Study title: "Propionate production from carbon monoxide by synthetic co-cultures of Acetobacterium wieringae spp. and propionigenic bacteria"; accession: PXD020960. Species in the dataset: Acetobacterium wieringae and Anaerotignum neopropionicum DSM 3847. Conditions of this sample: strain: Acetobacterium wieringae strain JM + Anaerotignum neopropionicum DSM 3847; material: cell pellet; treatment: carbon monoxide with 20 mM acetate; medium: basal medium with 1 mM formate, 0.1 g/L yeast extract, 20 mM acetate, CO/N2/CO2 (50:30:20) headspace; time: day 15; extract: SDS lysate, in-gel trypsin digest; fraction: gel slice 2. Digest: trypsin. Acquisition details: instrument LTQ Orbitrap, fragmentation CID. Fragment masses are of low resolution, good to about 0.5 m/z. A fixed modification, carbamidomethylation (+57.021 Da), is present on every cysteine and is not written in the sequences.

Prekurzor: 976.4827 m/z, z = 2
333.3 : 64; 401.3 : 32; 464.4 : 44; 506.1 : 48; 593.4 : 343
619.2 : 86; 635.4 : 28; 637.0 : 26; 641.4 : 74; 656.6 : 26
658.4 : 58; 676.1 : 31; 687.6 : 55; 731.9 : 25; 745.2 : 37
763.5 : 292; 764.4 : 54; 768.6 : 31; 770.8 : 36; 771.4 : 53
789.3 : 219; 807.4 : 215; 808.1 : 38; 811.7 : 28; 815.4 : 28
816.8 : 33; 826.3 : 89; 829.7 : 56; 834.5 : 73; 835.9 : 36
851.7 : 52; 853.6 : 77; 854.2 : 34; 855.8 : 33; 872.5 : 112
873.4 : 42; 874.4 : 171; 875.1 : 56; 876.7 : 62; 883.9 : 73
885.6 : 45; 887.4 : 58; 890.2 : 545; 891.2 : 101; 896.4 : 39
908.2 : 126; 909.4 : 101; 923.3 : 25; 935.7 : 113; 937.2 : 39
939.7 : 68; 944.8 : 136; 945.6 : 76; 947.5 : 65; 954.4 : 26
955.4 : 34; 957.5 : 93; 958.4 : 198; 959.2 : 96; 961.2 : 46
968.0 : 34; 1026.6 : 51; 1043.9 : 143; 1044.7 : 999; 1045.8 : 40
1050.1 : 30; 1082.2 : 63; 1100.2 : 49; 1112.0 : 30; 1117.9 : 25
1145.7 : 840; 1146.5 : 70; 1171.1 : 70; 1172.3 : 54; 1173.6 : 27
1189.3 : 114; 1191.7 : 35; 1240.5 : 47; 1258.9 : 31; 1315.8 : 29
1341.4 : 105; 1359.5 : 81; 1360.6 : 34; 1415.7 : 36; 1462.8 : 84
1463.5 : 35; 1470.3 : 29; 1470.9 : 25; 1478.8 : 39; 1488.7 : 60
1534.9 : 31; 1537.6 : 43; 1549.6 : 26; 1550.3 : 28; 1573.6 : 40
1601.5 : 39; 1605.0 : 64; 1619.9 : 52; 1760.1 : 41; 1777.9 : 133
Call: SVDTSM(ox)GLTPLAGLEMGTR
Posterior probability: 0.99
Runners-up: none close
PTMs: oxidation on M6 | Elemental formula: C80H138N22O30S2 | Precursor error: +6.0 ppm | Backbone bonds with an ion: 13 of 18 | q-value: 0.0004 | Observed mass: 1950.951 Da
Fragment matches:
333.3: y3
464.4: y4
593.4: y5
763.5: y7
834.5: y8
947.5: y9
1044.7: y10
1145.7: y11
1258.9: y12
1315.8: y13
1462.8: y14
826.3: y16^2+
807.4: b8
908.2: b9
1359.5: b14
1488.7: b15
1619.9: b16
1777.9: b18
1026.6: y10-18
874.4: y17-18^2+
619.2: b6-18
789.3: b8-18
1470.9: b15-18
764.4: y7 isotope
1045.8: y10 isotope
1146.5: y11 isotope
1360.6: b14 isotope